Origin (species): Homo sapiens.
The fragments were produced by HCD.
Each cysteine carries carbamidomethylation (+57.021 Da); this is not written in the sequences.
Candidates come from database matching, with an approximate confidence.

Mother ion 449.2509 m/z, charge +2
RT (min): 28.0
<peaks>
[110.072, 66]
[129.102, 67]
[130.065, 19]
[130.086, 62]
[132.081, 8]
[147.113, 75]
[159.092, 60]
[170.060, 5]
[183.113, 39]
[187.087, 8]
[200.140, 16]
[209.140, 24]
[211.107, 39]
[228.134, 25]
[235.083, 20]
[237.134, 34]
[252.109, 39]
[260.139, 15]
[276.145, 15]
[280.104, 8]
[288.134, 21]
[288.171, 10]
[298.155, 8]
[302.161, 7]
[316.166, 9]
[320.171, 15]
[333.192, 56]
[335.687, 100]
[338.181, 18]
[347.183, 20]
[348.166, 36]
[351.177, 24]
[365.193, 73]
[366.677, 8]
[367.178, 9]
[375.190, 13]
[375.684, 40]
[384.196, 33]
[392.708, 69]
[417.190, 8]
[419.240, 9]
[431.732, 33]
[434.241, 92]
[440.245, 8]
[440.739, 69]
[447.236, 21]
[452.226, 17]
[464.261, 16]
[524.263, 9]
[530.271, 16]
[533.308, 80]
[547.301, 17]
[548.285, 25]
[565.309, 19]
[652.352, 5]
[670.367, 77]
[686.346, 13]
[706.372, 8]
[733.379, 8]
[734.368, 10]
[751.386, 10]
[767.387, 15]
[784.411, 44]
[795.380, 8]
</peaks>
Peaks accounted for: 147.113 y1 +K; 333.192 y2 +W; 434.241 y3 +T; 533.308 y4 +V; 670.367 y5 +H; 335.687 y5++; 784.411 y6 +N; 392.708 y6++; 228.134 b2 +LN; 365.193 b3 +H; 464.261 b4 +V; 565.309 b5 +T; 751.386 b6 +W; 129.102 y1-H2O; 130.086 y1-NH3; 316.166 y2-NH3; 652.352 y5-H2O; 767.387 y6-NH3; 384.196 y6-NH3++; 211.107 b2-NH3; 347.183 b3-H2O; 348.166 b3-NH3; 447.236 b4-NH3; 547.301 b5-H2O; 548.285 b5-NH3; 733.379 b6-H2O; 734.368 b6-NH3; 200.140 a2; 440.245 prec-H2O++; 440.739 prec-NH3++; 209.140 internal-HV-CO; 237.134 internal-HV; 252.109 internal-NH; 260.139 internal-TW-CO; 288.134 internal-TW; 320.171 internal-HVT-H2O; 338.181 internal-HVT; 351.177 internal-NHV; 452.226 internal-NHVT; 524.263 internal-HVTW; 110.072 H immonium; 159.092 W immonium
Interpretation: LNHVTWK (99%)
Mods: none | Formula: C42H64N12O10 | Calculated mass: 896.4868 Da | Mass error: +0.5 ppm | Cleavages seen: 6 of 6 | Protein match: WD repeat-containing protein WRAP73 (WRAP73, Q9P2S5) | Position in protein: 250-256 | Protein's organism: Homo sapiens